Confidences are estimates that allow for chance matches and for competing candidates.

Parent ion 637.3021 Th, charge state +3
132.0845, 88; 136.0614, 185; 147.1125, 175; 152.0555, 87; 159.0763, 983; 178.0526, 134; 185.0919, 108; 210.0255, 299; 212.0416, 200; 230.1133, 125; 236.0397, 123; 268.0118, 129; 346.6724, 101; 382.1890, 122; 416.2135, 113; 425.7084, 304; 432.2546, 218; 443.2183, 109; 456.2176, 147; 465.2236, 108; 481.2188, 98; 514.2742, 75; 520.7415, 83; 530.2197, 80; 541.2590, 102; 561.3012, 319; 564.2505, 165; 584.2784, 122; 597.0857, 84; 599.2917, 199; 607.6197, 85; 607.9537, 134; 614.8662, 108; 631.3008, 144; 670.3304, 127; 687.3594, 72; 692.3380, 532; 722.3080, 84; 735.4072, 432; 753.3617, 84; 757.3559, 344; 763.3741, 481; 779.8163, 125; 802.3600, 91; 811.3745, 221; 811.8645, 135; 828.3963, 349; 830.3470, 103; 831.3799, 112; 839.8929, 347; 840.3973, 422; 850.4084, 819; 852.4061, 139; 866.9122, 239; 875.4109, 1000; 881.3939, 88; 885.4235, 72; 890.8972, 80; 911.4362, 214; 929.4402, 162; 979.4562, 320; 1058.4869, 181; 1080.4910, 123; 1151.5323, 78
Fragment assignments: y1 +K at 147.1125 | y6 at 753.3617 | y7 +S at 840.3973 | y8 +A at 911.4362 | y8(2+) at 456.2176 | b7 at 828.3963 | b7-NH3 at 811.3745 | precursor-H2O(3+) at 631.3008
Plausible peptides:
1. TEEIVQQNGASDFSWAK: fairly high, 90%
PTMs: none
Precursor mass error: -0.5 ppm
Cleavages seen: 5 of 16
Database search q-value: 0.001
Observed mass: 1908.884 Da

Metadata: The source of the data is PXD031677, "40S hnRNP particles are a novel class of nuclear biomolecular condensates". The analysed material came from Homo sapiens. Proteolysis was carried out with trypsin.